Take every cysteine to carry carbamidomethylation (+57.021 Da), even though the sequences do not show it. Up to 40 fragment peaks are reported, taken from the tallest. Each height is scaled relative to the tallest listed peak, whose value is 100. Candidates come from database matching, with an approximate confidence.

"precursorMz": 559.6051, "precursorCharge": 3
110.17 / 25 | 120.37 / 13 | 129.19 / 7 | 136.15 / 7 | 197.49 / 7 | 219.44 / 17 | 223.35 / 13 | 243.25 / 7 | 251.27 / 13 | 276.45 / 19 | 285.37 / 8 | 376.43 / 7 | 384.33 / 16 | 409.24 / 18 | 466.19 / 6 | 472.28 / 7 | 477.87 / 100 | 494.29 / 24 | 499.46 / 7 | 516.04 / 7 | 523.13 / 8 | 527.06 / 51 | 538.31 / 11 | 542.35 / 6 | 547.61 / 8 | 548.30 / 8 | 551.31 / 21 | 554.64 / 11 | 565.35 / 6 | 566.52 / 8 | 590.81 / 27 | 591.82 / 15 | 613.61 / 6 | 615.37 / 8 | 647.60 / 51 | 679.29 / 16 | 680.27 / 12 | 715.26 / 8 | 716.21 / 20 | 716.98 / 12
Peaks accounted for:
- y2 +TR, 276.45
- y4 +CE, 565.35
- y6(2+) +HN(deam), 409.24
- y7(2+) +L, 466.19
- y8(2+) +Y, 547.61
- y9(2+) +S, 590.81
- y10(2+) +L, 647.60
- y11(2+) +H, 716.21
- y11(3+), 477.87
- y12(3+) +F, 527.06
- b3 +VFH, 384.33
- b8(2+), 499.46
- b5-18, 566.52
- immonium H, 110.17
- immonium F, 120.37
- immonium Y, 136.15
Peptide: VFHLSYLHN(deam)CETR 0.70; VFHLSYLHNCETR at M+1 0.20; another sequence or form 0.10
Either deamidation, or the instrument picked a heavier isotope.
Organism: Mus musculus; Neutral mass: 1675.793 Da

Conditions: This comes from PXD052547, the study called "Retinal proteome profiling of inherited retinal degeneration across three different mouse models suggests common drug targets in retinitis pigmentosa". Sampled organism(s): Mus musculus. The study profiles the retinal proteome of three inherited retinal degeneration mouse models (rd10, RhoP23H/WT and Rpe65 knockout) against age- and sex-matched wild-type mice to find shared disease pathways and drug targets in retinitis pigmentosa. Cohorts were raised at two institutions and measured in three facilities with data-dependent or data-independent acquisition. The runs here are P23H heterozygous retinas from one data-dependent acquisition cohort. The sample: material: retina; genotype: RhoP23H/WT heterozygous; health: retinitis pigmentosa model (autosomal dominant). enzyme=trypsin. Fragmentation was carried out by HCD, with Orbitrap Fusion Lumos as the instrument. Expect fragment mass errors of up to 0.5 m/z.